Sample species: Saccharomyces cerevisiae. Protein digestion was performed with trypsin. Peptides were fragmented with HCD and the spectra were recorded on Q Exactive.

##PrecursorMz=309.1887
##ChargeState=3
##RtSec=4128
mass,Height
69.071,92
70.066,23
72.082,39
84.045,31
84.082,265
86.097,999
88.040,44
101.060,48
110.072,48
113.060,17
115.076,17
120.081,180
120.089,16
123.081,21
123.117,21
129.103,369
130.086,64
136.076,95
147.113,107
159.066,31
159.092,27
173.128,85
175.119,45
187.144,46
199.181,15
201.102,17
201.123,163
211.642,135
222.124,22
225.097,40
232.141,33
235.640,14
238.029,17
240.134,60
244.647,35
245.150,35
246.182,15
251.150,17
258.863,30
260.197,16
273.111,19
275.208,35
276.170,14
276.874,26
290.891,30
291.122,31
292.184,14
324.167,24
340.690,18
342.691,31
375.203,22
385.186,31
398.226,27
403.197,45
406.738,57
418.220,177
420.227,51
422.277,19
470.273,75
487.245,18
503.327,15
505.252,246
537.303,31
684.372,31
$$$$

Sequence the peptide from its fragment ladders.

The precursor appears at m/z 309.1887 with charge 3+; its neutral mass is 924.544 Da.

The y series goes from the C-terminus, and its starting value is water plus a proton (19.018):
y1 147.113: +128.095 = K
y2 275.208: +128.095 = K
y3 422.277: +147.069 = F
y4 537.303: +115.026 = D
y5 684.372: +147.069 = F
Taking the last y ion from MH+ leaves 241.18 = a gap consistent with K + L/I

Together the steps give <gap 241.18>FDFKK, with each open stretch written as its mass.

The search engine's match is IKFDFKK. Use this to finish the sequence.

241.18 = IK (calculated 241.179)
The whole peptide comes to 924.543 Da, against 924.544 measured.

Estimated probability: 0.99
Fragment ions: {"147.113": "y1", "275.208": "y2", "422.277": "y3", "211.642": "y3 2+", "537.303": "y4", "684.372": "y5", "342.691": "y5 2+", "406.738": "y6 2+", "129.103": "y1-H2O", "130.086": "y1-NH3", "398.226": "y6-NH3 2+", "84.082": "imm K-NH3", "86.097": "imm L/I", "88.040": "imm D", "120.081": "imm F"}